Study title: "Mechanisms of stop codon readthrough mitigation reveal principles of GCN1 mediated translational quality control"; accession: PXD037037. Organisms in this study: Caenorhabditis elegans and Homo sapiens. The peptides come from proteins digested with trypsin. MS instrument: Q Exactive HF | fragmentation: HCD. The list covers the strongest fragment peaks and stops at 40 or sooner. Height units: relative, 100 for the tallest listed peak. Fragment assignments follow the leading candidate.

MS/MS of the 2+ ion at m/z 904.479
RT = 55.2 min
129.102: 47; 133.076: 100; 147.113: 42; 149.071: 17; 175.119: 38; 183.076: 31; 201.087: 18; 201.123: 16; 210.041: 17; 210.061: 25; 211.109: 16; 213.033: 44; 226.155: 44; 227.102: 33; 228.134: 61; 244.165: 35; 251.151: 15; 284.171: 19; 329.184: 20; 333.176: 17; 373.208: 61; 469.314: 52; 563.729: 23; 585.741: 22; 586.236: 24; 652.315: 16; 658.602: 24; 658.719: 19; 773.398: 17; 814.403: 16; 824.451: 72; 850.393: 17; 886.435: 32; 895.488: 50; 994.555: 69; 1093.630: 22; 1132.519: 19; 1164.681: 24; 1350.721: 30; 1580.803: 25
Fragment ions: y1 = 147.113, y2 = 244.165, y4 = 469.314, y7 = 824.451, y8 = 895.488, y9 = 994.555, y10 = 1093.630, y13 = 1350.721, y15 = 1580.803, b2 = 228.134, b3 = 329.184, y1-H2O = 129.102, y2-H2O = 226.155, b2-NH3 = 211.109, internal EA-H2O = 183.076, internal EA = 201.087, internal PE = 227.102
Peptide call: VQTEGEAVVAPEEPKPK (confidence 99%)
Chemical formula: C79H130N20O28
Calculated monoisotopic mass: 1806.9363 Da
Matched intensity: 52%
Specificity: one end was not made by the enzyme